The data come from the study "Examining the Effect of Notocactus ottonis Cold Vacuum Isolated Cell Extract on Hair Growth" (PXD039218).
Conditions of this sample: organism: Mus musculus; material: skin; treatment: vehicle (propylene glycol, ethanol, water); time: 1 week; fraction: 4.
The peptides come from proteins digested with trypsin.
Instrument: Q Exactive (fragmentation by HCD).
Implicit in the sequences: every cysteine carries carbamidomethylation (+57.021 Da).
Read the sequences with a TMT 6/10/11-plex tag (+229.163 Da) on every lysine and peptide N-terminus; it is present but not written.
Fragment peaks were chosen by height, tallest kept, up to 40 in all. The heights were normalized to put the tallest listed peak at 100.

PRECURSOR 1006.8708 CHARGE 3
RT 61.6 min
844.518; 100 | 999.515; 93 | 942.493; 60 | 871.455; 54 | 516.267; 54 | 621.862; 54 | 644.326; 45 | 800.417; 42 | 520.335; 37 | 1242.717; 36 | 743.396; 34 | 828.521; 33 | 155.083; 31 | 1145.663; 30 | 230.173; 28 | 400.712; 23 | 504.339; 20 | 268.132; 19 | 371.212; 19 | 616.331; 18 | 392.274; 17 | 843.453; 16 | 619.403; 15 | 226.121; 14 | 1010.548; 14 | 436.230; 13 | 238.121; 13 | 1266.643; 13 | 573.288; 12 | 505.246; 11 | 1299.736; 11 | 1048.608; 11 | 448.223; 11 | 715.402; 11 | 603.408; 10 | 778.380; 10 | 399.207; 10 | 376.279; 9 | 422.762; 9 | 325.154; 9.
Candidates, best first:
* GNDGAVGAAGPP[+15.9949]GPTGPTGPPGFP[+15.9949]GAVGAK | more likely than not
Neutral mass: 3017.591 Da
Peak labels: {"844.518": "y7", "999.515": "b10", "942.493": "b9", "871.455": "b8", "516.267": "b3", "621.862": "y11++", "644.326": "b5", "800.417": "b7", "1242.717": "y11", "743.396": "b6", "155.083": "internal-GP", "1145.663": "y10", "230.173": "cleaved tag", "504.339": "y3", "268.132": "internal-GPP[+15.9949]", "616.331": "a5", "226.121": "internal-AGP", "1010.548": "y20++", "1266.643": "b13", "573.288": "b4", "1299.736": "y12", "1048.608": "y9", "715.402": "a6", "603.408": "y4", "399.207": "internal-PPGF", "376.279": "y1", "422.762": "y7++", "325.154": "internal-GPP[+15.9949]G"}